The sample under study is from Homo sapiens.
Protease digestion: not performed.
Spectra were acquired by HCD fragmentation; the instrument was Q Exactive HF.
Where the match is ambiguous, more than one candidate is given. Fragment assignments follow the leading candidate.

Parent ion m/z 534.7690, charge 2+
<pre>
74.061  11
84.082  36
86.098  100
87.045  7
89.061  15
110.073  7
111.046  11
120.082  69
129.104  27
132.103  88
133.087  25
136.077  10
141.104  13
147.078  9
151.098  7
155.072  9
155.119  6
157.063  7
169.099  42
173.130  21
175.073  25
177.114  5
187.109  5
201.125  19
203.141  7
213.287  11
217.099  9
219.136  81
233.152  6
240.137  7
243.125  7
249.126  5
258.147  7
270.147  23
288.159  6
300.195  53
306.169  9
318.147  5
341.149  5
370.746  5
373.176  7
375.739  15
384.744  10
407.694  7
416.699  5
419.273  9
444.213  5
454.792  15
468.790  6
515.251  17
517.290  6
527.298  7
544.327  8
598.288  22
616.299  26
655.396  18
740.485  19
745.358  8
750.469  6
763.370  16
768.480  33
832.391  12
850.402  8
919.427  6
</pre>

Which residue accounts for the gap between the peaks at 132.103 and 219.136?
Difference 87.033, in line with serine (S) (residue mass 87.032).

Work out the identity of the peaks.
m/z 132.10: y1 +L
m/z 219.14: y2 +S
m/z 306.17: y3 +S
m/z 258.15: b2 +KE
m/z 373.18: b3 +D
m/z 444.21: b4 +A
m/z 515.25: b5 +A
m/z 616.30: b6 +T
m/z 763.37: b7 +F
m/z 850.40: b8 +S
m/z 201.13: y2-H2O
m/z 288.16: y3-H2O
m/z 240.14: b2-H2O
m/z 249.13: b5-H2O^2+
m/z 598.29: b6-H2O
m/z 745.36: b7-H2O
m/z 832.39: b8-H2O
m/z 416.70: b8-H2O^2+
m/z 919.43: b9-H2O
m/z 147.08: internal-SS-CO
m/z 157.06: internal-SS-H2O
m/z 175.07: internal-SS
m/z 74.06: immonium T
m/z 84.08: immonium K-NH3
m/z 86.10: immonium L/I
m/z 120.08: immonium F

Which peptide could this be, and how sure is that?
KEDAATFSSL [0.99]

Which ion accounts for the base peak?
The ion immonium L/I gives the peak at m/z 86.098; it corresponds to the immonium ion of leucine or isoleucine.

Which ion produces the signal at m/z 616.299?
Ion: b6. m/z: 616.299. Corresponds to the first 6 residues (KEDAAT), charge 1+.